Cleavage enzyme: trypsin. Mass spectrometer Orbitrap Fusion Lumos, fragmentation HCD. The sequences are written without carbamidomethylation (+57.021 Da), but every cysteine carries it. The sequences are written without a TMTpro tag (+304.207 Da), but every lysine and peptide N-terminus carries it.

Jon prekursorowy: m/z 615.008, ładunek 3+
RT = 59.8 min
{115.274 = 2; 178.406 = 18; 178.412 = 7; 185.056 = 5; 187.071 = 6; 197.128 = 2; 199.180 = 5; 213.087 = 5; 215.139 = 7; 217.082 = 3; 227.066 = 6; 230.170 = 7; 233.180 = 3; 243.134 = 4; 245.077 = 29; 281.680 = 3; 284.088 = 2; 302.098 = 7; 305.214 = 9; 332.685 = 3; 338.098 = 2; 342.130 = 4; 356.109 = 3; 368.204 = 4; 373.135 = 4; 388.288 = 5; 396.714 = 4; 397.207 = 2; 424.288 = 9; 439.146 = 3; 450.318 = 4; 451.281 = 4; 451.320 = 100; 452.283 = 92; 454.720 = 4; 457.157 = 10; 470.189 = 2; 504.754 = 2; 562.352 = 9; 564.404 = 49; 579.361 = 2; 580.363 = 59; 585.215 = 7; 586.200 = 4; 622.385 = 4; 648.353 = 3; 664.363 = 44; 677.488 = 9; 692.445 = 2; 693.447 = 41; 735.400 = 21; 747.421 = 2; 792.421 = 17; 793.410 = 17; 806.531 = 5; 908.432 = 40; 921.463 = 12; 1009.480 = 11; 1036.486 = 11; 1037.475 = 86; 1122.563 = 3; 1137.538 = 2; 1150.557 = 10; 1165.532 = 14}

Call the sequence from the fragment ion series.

Since the precursor at m/z 615.008 has charge 3+, its neutral mass is 1842.002 Da.

Take water plus a proton (19.018) as the start and read the y series from the C-terminus:
y1 451.320: +432.302 = K(+304.21)
y2 580.363: +129.043 = E
y3 693.447: +113.084 = L/I
y4 806.531: +113.084 = L/I
MH+ minus the last y ion: 1036.48 = a gap that this step does not resolve

b series, N-terminal end first, starting from the mass of a proton (1.007):
b1 452.283: +451.276 = F with the terminal +304.21
b3 664.363: +212.080 = possibly D + P
b4 793.410: +129.047 = E
b5 908.432: +115.022 = D
b6 1037.475: +129.043 = E
b7 1150.557: +113.082 = L/I
Interval from the last b ion to the full peptide (MH+ less H2O): 674.44 = a gap that this step does not resolve

These steps get as far as F[212.080 Da]EDELLEK, leaving the gaps open. Read L as L or I.

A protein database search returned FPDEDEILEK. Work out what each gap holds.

PD accounts for the 212.080 gap (calc. 212.080).
The peptide's calculated mass is 1841.991 Da.

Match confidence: very likely, 90%
Peaks accounted for: 213.087 -> PD internal | 215.139 -> EI-CO internal | 217.082 -> DE-CO internal | 227.066 -> DE-H2O internal | 243.134 -> EI internal | 245.077 -> DE internal | 281.680 -> y2-H2O++ | 305.214 -> cleaved tag | 342.130 -> PDE internal | 424.288 -> a1 | 451.320 -> y1 | 452.283 -> b1 | 457.157 -> PDED internal | 562.352 -> y2-H2O | 580.363 -> y2 | 586.200 -> PDEDE internal | 664.363 -> b3 | 693.447 -> y3 | 793.410 -> b4 | 806.531 -> y4 | 908.432 -> b5 | 1009.480 -> a6 | 1037.475 -> b6 | 1122.563 -> a7 | 1150.557 -> b7